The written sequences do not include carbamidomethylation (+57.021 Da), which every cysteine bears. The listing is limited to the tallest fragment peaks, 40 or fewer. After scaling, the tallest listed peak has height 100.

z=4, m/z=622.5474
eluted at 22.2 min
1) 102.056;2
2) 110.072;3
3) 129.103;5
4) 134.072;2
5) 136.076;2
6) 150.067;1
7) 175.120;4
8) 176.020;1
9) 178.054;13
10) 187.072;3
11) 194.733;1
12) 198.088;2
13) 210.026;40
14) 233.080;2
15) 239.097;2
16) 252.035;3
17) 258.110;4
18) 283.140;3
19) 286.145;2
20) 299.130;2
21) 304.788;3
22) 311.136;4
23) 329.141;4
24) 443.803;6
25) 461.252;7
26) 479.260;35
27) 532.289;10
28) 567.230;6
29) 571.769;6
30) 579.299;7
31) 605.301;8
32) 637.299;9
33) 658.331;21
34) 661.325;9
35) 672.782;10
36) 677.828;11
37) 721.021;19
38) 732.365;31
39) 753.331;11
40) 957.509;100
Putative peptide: EGAAGEASKDGAAGSAAEPKAEAGGATR
Estimated probability: 90%
Alternative assignments: n/a
Modifications: none
Formula: C99H163N33O42
Precursor mass error: -1.1 ppm
Explained intensity: 61%
Bond coverage: 11 of 27
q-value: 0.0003
Organism: Chlamydomonas reinhardtii
Labelled peaks: a1 (102.056), y1 (175.120), b2 (187.072), b3 (258.110), b4-18 (311.136), b4 (329.141), y5 (461.252), y10(2+) (479.260), y6 (532.289), y12(2+) (579.299), y14(2+) (658.331), y7 (661.325), y15-18(2+) (677.828), y8 (732.365), y10 (957.509)

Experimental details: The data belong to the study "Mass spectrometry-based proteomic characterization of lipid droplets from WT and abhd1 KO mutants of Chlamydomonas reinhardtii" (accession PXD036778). Sampled organism(s): Chlamydomonas reinhardtii. Recorded for this sample: material: isolated lipid droplets; treatment: nitrogen starvation; genotype: abhd1-1 knockout. Cleavage enzyme: trypsin. Spectrometer: Q Exactive HF.